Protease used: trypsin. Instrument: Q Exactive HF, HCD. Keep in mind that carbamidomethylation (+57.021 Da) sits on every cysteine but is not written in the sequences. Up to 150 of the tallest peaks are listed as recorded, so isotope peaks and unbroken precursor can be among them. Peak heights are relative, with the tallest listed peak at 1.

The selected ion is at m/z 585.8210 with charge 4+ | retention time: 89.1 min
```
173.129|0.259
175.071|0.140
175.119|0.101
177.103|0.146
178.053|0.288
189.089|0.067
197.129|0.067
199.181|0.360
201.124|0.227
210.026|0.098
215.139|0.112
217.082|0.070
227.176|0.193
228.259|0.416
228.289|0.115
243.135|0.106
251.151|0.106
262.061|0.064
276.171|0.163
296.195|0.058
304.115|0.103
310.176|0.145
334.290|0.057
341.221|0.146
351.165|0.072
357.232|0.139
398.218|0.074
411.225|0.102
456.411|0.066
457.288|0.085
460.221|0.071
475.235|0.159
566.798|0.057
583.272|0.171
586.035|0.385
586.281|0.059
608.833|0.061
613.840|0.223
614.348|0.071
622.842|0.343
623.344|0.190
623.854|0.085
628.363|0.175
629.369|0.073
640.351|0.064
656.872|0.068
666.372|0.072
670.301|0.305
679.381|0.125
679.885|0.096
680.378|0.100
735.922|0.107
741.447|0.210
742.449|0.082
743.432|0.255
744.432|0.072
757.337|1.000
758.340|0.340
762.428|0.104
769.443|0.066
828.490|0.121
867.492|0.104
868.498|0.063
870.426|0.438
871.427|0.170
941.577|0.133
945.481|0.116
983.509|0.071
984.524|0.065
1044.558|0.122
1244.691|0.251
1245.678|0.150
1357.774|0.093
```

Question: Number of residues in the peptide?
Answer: The peptide has 21 residues.

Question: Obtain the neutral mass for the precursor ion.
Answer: 2339.255 Da = 4 × (m/z − 1.00728).

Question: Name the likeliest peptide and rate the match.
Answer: KKEELISISSEILLSSGDTYK
ID confidence: high
Other candidates: nothing close

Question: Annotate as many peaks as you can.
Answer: 173.13 int. IS-CO, 175.07 int. SS, 189.09 int. SE-CO, 199.18 int. LI-CO, 201.12 int. IS, 215.14 int. EL-CO, 217.08 int. SE, 227.18 int. LI, 243.14 int. EL, 304.12 int. SSE, 310.18 y2, 411.23 y3, 583.27 y5, 613.84 b11-H2O^2, 622.84 b11^2, 623.34 b11^2 isotope, 628.36 b5, 629.37 b5 isotope, 670.30 y6, 679.38 b12^2, 679.89 b12^2 isotope, 735.92 b13^2, 741.45 b6, 742.45 b6 isotope, 757.34 y7, 758.34 y7 isotope, 828.49 b7, 870.43 y8, 871.43 y8 isotope, 941.58 b8, 983.51 y9, 1244.69 b11, 1357.77 b12

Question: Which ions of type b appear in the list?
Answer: b5, b6, b7, b8, b11, b12 and b13.

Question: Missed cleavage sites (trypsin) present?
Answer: Missed cleavages: 2; C-terminal to K1 and K2.

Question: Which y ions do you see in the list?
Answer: y2, y3, y5, y6, y7, y8 and y9.

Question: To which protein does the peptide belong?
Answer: Apolipophorins (LOC112453878, A0A6J1PMU0, Temnothorax curvispinosus), residues 904 to 924 (other genes whose proteins hold it: 1).